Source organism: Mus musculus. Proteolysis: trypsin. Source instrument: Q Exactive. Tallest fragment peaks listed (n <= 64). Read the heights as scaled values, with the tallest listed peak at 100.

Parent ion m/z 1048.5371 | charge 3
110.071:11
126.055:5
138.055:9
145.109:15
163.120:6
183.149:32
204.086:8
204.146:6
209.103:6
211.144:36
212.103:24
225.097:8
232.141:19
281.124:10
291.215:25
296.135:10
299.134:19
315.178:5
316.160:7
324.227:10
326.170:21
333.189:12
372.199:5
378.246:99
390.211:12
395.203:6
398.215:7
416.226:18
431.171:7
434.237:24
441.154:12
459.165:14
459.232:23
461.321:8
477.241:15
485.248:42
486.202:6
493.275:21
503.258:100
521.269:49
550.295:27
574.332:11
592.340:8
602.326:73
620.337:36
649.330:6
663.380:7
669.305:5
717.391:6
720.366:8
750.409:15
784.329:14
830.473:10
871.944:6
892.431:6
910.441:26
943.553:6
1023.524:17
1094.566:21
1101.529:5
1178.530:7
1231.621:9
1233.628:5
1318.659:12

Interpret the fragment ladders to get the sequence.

Neutral mass 3142.589 Da (precursor m/z 1048.5371, 3+).

y ladder (C-terminus first), start = water + proton (19.018):
y1 291.215: +272.197 = K(+144.10)
y2 378.246: +87.031 = S
y3 493.275: +115.029 = D
y4 550.295: +57.020 = G
y5 663.380: +113.085 = L/I
y6 750.409: +87.029 = S
y7 910.441: +160.032 = C(+57.02)
y8 1023.524: +113.083 = L/I
y9 1094.566: +71.042 = A
y10 1231.621: +137.055 = H
y11 1318.659: +87.038 = S
From the final y ion to the whole peptide (MH+): 1824.94 = a stretch of undetermined residues

From the N-terminus, the b series, with one proton (1.007) as its origin:
b1 232.141: +231.134 = S with the terminal +144.10
b2 333.189: +101.048 = T
b3 434.237: +101.048 = T
b4 521.269: +87.032 = S
b5 620.337: +99.068 = V
b6 717.391: +97.054 = P
b7 830.473: +113.082 = L/I
b8 943.553: +113.080 = L/I

Across the two ladders, b 943.553 to the complement of y 1318.659: 882.39 = a stretch of undetermined residues

Sequence with mass gaps: (itraq4)-STTSVPLL<gap 882.39>SHALC(cam)SLGDSK(itraq4). Each L may be isoleucine.

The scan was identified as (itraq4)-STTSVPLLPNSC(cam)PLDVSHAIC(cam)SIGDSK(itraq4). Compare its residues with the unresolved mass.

The gap of 882.39 is PNSC(cam)PLDV, calculated 882.391.
Peptide mass: 3142.588 Da (calculated).

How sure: very strong, 99%
Peak identities:
| m/z | ion |
|---|---|
| 110.07 | Imm-H |
| 145.11 | whole tag |
| 183.15 | internal PL-CO |
| 204.15 | a1 |
| 209.10 | internal HA |
| 211.14 | internal PL |
| 212.10 | internal PN |
| 225.10 | internal SH |
| 232.14 | b1 |
| 281.12 | internal PNS-H2O |
| 291.22 | y1 |
| 296.14 | internal SHA |
| 299.13 | internal PNS |
| 315.18 | b2-H2O |
| 324.23 | internal PLL |
| 326.17 | internal PLD |
| 333.19 | b2 |
| 378.25 | y2 |
| 395.20 | internal VSHA |
| 416.23 | b3-H2O |
| 434.24 | b3 |
| 459.17 | internal PNSC(cam) |
| 486.20 | internal C(cam)PLD |
| 493.28 | y3 |
| 503.26 | b4-H2O |
| 521.27 | b4 |
| 550.30 | y4 |
| 592.34 | a5 |
| 602.33 | b5-H2O |
| 620.34 | b5 |
| 649.33 | internal PLDVSH |
| 663.38 | y5 |
| 669.31 | internal PNSC(cam)PL |
| 717.39 | b6 |
| 750.41 | y6 |
| 830.47 | b7 |
| 871.94 | y15++ |
| 892.43 | y7-H2O |
| 910.44 | y7 |
| 943.55 | b8 |
| 1023.52 | y8 |
| 1094.57 | y9 |
| 1231.62 | y10 |
| 1318.66 | y11 |